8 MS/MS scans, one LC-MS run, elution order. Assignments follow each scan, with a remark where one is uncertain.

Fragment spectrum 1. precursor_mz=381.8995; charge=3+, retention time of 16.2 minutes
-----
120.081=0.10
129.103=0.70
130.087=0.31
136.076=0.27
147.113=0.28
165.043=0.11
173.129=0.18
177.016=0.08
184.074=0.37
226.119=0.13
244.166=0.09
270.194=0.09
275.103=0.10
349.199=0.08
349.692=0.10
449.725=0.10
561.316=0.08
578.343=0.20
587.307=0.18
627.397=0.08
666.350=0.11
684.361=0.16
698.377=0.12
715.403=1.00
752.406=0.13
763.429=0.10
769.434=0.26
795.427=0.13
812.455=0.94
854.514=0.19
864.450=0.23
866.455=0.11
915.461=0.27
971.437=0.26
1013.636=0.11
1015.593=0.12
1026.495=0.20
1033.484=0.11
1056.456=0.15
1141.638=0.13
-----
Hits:
  RLKEGVSINK (prob. 0.55)
Fragment matches: 129.103 y1-H2O+, 130.087 y1-NH3+, 147.113 y1+, 270.194 b2+

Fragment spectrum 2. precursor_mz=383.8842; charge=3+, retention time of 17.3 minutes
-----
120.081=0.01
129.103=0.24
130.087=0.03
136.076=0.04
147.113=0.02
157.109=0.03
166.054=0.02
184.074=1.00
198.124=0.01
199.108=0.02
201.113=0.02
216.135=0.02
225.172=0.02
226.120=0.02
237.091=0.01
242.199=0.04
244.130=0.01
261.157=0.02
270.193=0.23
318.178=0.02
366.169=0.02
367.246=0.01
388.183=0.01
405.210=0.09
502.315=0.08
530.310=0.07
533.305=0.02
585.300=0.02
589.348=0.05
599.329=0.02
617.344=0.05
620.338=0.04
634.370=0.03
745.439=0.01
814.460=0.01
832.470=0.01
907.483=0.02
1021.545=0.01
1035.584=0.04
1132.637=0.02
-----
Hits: unidentified

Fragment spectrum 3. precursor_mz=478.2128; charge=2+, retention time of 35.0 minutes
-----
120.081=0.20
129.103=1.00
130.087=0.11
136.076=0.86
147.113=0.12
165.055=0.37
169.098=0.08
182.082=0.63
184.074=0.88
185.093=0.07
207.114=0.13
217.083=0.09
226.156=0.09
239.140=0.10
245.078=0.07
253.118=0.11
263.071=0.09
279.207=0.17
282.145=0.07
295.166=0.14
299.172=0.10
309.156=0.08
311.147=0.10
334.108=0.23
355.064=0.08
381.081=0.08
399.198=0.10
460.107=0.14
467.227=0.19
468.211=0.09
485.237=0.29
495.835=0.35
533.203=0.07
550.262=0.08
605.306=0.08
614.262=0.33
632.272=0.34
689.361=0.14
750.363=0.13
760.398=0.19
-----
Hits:
  QAVADM[Oxidation]AAY (prob. 0.95)
Fragment matches: 136.076 immonium Y, 182.082 y1+, 632.272 b6+, 614.262 b6-H2O+, 485.237 b5+, 334.108 int. ADM[Oxidation], 467.227 b5-H2O+, 253.118 y2+, 299.172 b3+, 468.211 b5-NH3+, 282.145 b3-NH3+

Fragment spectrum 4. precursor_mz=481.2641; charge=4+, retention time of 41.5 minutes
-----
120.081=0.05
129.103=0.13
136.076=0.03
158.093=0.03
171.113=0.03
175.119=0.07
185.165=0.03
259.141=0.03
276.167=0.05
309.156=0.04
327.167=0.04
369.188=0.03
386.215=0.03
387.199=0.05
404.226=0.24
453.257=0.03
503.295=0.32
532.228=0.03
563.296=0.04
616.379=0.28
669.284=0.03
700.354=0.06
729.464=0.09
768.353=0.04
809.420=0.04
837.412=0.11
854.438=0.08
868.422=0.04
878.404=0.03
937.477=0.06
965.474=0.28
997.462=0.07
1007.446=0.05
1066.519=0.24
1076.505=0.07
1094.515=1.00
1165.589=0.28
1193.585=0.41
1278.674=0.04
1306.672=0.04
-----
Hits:
  PTQVHHHQEVILVQTR (prob. 0.99)
Fragment matches: 1094.515 b9+, 1193.585 b10+, 503.295 y4+, 965.474 b8+, 616.379 y5+, 1165.589 a10+, 1066.519 a9+, 404.226 y3+, 837.412 b7+, 729.464 y6+, 175.119 y1+, 1076.505 b9-H2O+, 937.477 a8+, 700.354 b6+, 276.167 y2+, 387.199 y3-NH3+, 309.156 b3-H2O+, 809.420 a7+, 1278.674 a11+, 1306.672 b11+, 327.167 b3+, 563.296 b5+, 158.093 y1-NH3+, 171.113 a2+, 259.141 y2-NH3+, 532.228 int. HHQE, 386.215 y3-H2O+

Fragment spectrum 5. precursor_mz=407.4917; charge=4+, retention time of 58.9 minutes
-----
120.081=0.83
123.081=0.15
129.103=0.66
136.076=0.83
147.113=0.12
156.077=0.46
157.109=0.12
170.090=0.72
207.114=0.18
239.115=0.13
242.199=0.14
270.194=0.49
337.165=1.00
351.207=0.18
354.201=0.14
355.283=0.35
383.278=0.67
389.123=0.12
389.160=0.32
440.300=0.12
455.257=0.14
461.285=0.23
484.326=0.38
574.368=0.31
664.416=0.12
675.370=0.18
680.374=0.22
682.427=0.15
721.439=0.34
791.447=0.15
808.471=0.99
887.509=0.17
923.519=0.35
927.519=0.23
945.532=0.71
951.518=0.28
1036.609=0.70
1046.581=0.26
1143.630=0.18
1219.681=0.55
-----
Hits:
  RLLTPTHSFLARSK (prob. 0.99)
Fragment matches: 808.471 y7+, 120.081 immonium F, 945.532 y8+, 383.278 b3+, 129.103 y1-H2O+, 270.194 b2+, 484.326 b4+, 355.283 a3+, 721.439 y6+, 574.368 y5+, 1046.581 y9+, 461.285 y4+, 927.519 y8-H2O+, 1143.630 y10+, 682.427 b6+, 791.447 y7-NH3+, 242.199 a2+, 239.115 int. TH, 664.416 b6-H2O+, 147.113 y1+

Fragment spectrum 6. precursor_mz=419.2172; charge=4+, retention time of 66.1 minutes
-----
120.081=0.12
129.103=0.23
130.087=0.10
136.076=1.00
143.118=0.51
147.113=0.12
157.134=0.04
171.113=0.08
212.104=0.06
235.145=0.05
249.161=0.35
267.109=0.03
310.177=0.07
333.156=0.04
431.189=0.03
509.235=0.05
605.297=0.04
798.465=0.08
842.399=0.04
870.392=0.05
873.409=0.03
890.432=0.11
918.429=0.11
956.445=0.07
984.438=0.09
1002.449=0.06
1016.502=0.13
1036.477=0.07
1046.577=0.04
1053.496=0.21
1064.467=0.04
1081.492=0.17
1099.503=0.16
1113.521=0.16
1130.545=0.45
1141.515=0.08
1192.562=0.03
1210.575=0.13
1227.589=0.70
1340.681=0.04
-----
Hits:
  AVYLPNCDRKGFYK (prob. 0.99)
Fragment matches: 136.076 immonium Y, 1227.589 y10+, 143.118 a2+, 1130.545 y9+, 129.103 y1-H2O+, 1113.521 y9-NH3+, 1210.575 y10-NH3+, 1016.502 y8+, 120.081 immonium F, 147.113 y1+, 130.087 y1-NH3+, 171.113 b2+, 798.465 y6+, 310.177 y2+, 212.104 int. PN, 605.297 y10-H2O++, 1340.681 y11+

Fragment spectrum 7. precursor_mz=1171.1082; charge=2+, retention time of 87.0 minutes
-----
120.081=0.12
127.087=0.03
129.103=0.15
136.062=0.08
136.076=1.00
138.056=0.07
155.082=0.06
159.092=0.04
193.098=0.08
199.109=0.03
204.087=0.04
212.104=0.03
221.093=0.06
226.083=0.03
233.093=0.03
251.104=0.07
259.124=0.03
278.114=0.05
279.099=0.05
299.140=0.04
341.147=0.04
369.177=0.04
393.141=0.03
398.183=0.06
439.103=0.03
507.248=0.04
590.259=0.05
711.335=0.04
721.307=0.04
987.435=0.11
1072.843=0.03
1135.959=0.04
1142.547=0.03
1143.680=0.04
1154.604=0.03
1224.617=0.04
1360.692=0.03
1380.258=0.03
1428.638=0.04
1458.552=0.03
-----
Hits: unidentified

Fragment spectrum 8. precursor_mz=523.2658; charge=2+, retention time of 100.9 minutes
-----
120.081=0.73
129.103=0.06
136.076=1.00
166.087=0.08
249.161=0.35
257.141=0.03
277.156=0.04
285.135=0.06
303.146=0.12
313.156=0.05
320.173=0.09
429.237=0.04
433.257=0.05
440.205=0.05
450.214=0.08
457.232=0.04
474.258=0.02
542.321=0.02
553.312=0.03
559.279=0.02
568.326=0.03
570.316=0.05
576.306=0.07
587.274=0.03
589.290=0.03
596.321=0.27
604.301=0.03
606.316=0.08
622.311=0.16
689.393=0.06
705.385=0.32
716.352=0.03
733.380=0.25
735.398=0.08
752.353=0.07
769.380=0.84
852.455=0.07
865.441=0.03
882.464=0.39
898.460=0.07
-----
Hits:
  YIYRHFF (prob. 0.90)
Fragment matches: 136.076 immonium Y, 769.380 y5+, 120.081 immonium F, 882.464 y6+, 249.161 a2+, 705.385 a5+, 596.321 b4+, 733.380 b5+, 320.173 int. YR, 606.316 y4+, 450.214 y3+, 166.087 y1+, 752.353 y5-NH3+, 285.135 int. HF, 433.257 int. IYR, 570.316 int. IYRH, 313.156 y2+, 457.232 int. YRH, 277.156 b2+, 257.141 int. HF-CO, 568.326 a4+, 604.301 int. YRHF, 716.352 b5-NH3+, 589.290 y4-NH3+, 865.441 y6-NH3+

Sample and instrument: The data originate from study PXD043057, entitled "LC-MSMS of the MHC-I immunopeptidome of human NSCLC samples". Taxonomy: Homo sapiens. Experimental condition: material: lung tumor tissue; clinical group: non-small cell lung carcinoma; extract: MHC class I immunoprecipitation (W6/32), eluted peptides. Note that the peptides were measured with no protease digestion. The measurements were made on orbitrap.